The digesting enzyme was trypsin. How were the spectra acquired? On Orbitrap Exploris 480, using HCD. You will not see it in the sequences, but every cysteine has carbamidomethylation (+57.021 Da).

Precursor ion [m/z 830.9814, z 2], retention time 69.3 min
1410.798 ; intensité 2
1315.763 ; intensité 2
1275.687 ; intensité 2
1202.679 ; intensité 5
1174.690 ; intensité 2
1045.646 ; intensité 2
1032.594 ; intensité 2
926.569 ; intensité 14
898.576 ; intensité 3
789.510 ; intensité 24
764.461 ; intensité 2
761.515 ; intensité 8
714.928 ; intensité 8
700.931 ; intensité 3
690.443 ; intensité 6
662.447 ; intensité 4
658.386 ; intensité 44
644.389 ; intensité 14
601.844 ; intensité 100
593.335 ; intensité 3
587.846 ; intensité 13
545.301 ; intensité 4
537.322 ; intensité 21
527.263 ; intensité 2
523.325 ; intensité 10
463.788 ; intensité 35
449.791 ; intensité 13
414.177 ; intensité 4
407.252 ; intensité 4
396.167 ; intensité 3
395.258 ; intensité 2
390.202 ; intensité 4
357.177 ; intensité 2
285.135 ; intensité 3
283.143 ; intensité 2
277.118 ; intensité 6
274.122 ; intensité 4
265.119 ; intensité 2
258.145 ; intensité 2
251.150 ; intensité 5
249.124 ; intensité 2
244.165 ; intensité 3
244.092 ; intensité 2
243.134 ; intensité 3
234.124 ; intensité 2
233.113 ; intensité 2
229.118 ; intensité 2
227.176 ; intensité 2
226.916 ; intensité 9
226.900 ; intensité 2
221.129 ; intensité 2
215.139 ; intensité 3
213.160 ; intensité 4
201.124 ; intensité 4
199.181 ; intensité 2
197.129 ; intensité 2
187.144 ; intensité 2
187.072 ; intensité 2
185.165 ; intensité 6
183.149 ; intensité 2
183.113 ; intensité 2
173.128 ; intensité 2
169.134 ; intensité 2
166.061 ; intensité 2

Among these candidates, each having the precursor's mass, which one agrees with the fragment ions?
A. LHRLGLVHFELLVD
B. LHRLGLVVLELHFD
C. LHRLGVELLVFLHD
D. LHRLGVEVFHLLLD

Best fit: A
The counts of b and y ions that match are 16 for A, 7 for B, 4 for C and 4 for D.

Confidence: 99%
Interpreted peaks:
185.165  int(LV-CO)
199.181  int(LL-CO)
213.160  int(LV)
215.139  int(EL-CO)
227.176  int(LL)
233.113  y2+
243.134  int(EL)
249.124  int(FE-CO)
251.150  b2+
277.118  int(FE)
285.135  int(HF)
390.202  int(FEL)
395.258  b7++
396.167  int(HFE-H2O)
407.252  b3+
414.177  int(HFE)
463.788  b8++
527.263  int(HFEL)
537.322  b9++
593.335  b10-NH3++
601.844  b10++
658.386  b11++
662.447  a6+
690.443  b6+
714.928  b12++
761.515  a7+
764.461  b13++
789.510  b7+
898.576  a8+
926.569  b8+
1174.690  a10+
1202.679  b10+
1315.763  b11+
1410.798  y12+